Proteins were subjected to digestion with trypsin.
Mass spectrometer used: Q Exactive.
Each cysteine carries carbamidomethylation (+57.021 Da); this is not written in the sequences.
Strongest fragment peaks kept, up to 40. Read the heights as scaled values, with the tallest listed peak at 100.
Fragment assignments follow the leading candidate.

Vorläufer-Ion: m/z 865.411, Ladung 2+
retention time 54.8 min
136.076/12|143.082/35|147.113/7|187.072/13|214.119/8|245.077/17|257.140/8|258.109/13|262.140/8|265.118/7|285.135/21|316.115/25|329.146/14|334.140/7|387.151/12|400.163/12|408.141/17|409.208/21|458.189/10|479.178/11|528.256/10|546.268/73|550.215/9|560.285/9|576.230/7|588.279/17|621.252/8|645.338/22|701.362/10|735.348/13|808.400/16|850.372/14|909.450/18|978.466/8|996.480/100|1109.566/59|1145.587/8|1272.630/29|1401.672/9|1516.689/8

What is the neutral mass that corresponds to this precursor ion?
1728.807 Da, the result of (m/z minus 1.00728) times 2.

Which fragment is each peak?
m/z 147.113: y1
m/z 262.140: y2
m/z 409.208: y3
m/z 546.268: y4
m/z 645.338: y5
m/z 808.400: y6
m/z 909.450: y7
m/z 996.480: y8
m/z 1109.566: y9
m/z 1272.630: y10
m/z 1401.672: y11
m/z 1516.689: y12
m/z 143.082: b2
m/z 214.119: b3
m/z 329.146: b4
m/z 458.189: b5
m/z 621.252: b6
m/z 528.256: y4-H2O
m/z 978.466: y8-H2O
m/z 187.072: internal AD
m/z 245.077: internal DE
m/z 257.140: internal HF-CO
m/z 258.109: internal AAD
m/z 265.118: internal TY
m/z 285.135: internal HF
m/z 316.115: internal ADE
m/z 387.151: internal AADE
m/z 400.163: internal HFD
m/z 408.141: internal DEY
m/z 479.178: internal ADEY
m/z 136.076: immonium Y

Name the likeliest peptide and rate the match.
AAADEYISTYVHFDK
Est. probability: 0.99
Next best: none close

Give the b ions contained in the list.
b2, b3, b4, b5 and b6.

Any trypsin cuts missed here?
It has none.

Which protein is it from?
Elongation factor Ts (tsf, A0A0B7GS02, Treponema phagedenis), residues 136 to 150.